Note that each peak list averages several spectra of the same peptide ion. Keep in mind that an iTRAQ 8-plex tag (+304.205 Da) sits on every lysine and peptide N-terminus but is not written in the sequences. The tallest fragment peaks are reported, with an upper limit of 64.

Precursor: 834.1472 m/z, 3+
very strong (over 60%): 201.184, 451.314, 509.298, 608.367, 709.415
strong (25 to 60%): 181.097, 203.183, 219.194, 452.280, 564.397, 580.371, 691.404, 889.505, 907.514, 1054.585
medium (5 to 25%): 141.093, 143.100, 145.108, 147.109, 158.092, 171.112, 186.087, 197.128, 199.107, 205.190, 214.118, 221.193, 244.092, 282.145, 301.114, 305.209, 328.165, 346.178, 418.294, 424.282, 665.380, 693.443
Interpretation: FGVTPTFLVNADQLEIK
Confidence: secure
Modified residues: only the fixed ones; Formula: C102[13C]14H186N26[15N]2O32; Calculated monoisotopic mass: 2499.4198 Da; Order not shown by the fragments: P5-T6, L8-L14
Annotation:
158.092: internal NA-CO
171.112: internal TP-CO
181.097: internal TP-H2O
186.087: internal NA
199.107: internal TP
214.118: internal VN
244.092: internal DQ
301.114: internal NAD
305.209: intact tag
328.165: internal PTF-H2O
346.178: internal PTF
424.282: a1
451.314: y1
452.280: b1
509.298: b2
564.397: y2
580.371: a3
608.367: b3
691.404: b4-H2O
693.443: y3
709.415: b4
889.505: b6-H2O
907.514: b6
1054.585: b7

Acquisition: Species sampled: Arabidopsis thaliana. Fragment ions were generated by HCD.